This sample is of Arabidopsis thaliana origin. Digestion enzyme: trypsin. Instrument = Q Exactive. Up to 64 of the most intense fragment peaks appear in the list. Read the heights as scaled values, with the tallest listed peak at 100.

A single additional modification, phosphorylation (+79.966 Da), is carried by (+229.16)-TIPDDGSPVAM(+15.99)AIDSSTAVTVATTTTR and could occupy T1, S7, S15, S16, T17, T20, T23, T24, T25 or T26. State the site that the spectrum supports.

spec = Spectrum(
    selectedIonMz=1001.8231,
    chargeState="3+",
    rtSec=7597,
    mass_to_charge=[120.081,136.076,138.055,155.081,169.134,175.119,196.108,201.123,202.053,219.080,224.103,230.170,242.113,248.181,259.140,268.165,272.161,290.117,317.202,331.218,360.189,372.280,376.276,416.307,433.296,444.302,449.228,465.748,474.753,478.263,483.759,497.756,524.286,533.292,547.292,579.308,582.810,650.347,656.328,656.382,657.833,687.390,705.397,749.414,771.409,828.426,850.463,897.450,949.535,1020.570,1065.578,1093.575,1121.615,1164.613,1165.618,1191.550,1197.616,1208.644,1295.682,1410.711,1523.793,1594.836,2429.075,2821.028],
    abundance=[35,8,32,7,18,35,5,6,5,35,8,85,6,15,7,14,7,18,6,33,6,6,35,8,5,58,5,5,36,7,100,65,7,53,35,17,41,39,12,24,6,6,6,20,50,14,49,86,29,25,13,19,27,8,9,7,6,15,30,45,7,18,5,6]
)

Evidence: b1 at 331.218, b2 at 444.302 and b5 at 771.409. Fits S7. Does not fit T1. y13 at 1295.682, y14 at 1410.711 and y16 at 1594.836 can be matched with the modification on S7, but not with it on S15. The fragment evidence, y13 at 1295.682, y14 at 1410.711 and y16 at 1594.836, agrees with S7 but not with S16. The site turns out to be S7: (+229.16)-TIPDDGS(+79.97)PVAM(+15.99)AIDSSTAVTVATTTTR.

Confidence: confident
Marked peaks:
m/z 175.119: y1
m/z 478.263: y4
m/z 579.308: y5
m/z 650.347: y6
m/z 749.414: y7
m/z 850.463: y8
m/z 949.535: y9
m/z 1020.570: y10
m/z 1121.615: y11
m/z 1208.644: y12
m/z 1295.682: y13
m/z 1410.711: y14
m/z 1523.793: y15
m/z 1594.836: y16
m/z 331.218: b1
m/z 444.302: b2
m/z 656.382: b4
m/z 771.409: b5
m/z 828.426: b6
m/z 1191.550: b9
m/z 259.140: y2-NH3
m/z 360.189: y3-NH3
m/z 897.450: b7-H3PO4
m/z 1093.575: b9-H3PO4
m/z 1164.613: b10-H3PO4
m/z 416.307: a2
m/z 201.123: int(VT)
m/z 219.080: int(AM(+15.99))
m/z 268.165: int(PVA)
m/z 272.161: int(TAV)
m/z 290.117: int(AM(+15.99)A)
m/z 230.170: cleaved tag
m/z 1165.618: b10-H3PO4 iso1